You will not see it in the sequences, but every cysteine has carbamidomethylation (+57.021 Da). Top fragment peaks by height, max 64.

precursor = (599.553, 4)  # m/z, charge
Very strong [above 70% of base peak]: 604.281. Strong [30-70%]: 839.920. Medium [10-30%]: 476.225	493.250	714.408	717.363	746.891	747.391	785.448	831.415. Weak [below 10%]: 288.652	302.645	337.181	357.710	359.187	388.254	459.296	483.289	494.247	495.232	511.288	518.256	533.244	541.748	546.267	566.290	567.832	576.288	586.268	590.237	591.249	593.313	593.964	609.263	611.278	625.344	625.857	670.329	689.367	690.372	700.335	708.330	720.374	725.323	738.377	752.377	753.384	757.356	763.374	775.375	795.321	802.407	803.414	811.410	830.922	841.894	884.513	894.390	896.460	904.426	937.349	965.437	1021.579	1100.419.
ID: GRFDQIGENEDLHVAPSAALAGK, 0.99
Mods: none; Matched intensity: 72%
Assignments: 302.645 (b5^2), 357.710 (y8^2), 359.187 (b6^2), 388.254 (y4), 459.296 (y5), 476.225 (b4), 511.288 (y11^2), 567.832 (y12^2), 576.288 (a5), 586.268 (b5-18), 604.281 (b5), 625.344 (y13^2), 689.367 (a6), 700.335 (b6-17), 714.408 (y8), 717.363 (b6), 738.377 (y15-17^2), 746.891 (y15^2), 747.391 (y15^2 iso1), 757.356 (b7-17), 785.448 (y9), 802.407 (y16-18^2), 811.410 (y16^2), 830.922 (y17-18^2), 831.415 (y17-17^2), 839.920 (y17^2), 884.513 (y10), 896.460 (y18^2), 1021.579 (y11)

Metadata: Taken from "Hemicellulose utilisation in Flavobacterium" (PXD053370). organism=Flavobacterium sp. F52. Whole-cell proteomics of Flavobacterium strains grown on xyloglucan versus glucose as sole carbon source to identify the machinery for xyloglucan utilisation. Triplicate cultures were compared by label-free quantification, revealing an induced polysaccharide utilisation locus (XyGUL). Conditions of this sample: strain: DSM2064 (UW101); material: whole cells; medium: minimal A medium with glucose. Proteins were digested with trypsin. Acquired on Orbitrap Fusion.